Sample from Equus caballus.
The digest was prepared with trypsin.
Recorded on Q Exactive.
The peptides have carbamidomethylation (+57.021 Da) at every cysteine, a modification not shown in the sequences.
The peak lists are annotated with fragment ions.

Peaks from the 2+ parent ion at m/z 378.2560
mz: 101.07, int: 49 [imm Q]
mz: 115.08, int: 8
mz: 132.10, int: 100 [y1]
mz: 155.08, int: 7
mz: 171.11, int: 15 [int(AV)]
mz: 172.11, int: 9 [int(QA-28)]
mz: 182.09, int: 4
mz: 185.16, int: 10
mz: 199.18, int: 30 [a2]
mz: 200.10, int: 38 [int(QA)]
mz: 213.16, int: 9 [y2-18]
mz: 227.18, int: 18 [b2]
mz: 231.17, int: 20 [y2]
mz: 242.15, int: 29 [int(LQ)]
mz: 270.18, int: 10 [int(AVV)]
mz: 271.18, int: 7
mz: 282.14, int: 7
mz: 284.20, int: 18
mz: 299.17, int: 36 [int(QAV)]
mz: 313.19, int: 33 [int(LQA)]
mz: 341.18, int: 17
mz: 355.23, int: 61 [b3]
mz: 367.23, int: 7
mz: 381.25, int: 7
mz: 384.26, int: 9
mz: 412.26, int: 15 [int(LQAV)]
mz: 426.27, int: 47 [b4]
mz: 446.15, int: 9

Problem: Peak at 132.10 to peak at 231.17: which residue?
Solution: Observed 99.07, residue mass 99.07, matched to valine (V).

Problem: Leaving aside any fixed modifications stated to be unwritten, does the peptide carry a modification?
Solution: No reportable modification.

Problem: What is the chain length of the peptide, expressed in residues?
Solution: 7 amino acid residues.

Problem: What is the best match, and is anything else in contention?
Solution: LLQAVVI
Reliability: 0.95
Other possibilities: none